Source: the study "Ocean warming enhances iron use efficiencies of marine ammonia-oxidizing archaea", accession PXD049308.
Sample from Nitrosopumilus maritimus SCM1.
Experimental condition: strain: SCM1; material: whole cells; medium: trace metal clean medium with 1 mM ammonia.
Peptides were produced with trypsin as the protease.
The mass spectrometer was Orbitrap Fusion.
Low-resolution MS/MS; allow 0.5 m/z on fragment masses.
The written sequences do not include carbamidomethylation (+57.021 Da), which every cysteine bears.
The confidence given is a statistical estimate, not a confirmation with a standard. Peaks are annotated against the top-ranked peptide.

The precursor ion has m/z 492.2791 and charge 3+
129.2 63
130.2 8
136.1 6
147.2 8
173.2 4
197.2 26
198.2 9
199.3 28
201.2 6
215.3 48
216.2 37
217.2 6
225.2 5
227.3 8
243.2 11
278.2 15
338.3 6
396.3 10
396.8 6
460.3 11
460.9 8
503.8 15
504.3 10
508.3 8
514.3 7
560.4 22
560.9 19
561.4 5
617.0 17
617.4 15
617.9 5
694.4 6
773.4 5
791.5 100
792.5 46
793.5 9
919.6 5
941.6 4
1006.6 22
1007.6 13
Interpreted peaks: 129.2 y1-H2O, 147.2 y1, 215.3 a2, 225.2 b2-H2O, 243.2 b2, 278.2 y2, 338.3 b3-H2O, 396.3 y7^2, 460.3 y8^2, 503.8 y9^2, 508.3 y4, 560.4 y10^2, 617.0 y11^2, 694.4 y6, 773.4 y7-H2O, 791.5 y7, 792.5 y7+i, 919.6 y8, 1006.6 y9, 1007.6 y9+i
Rank 1: EIIISKPSVTEMK (confidence 99%)
PTMs: none | Explained intensity: 66% | Cleavages seen: 9 of 12 | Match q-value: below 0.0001 | Order taken from the database: E1-I2, S8-V9, T10-E11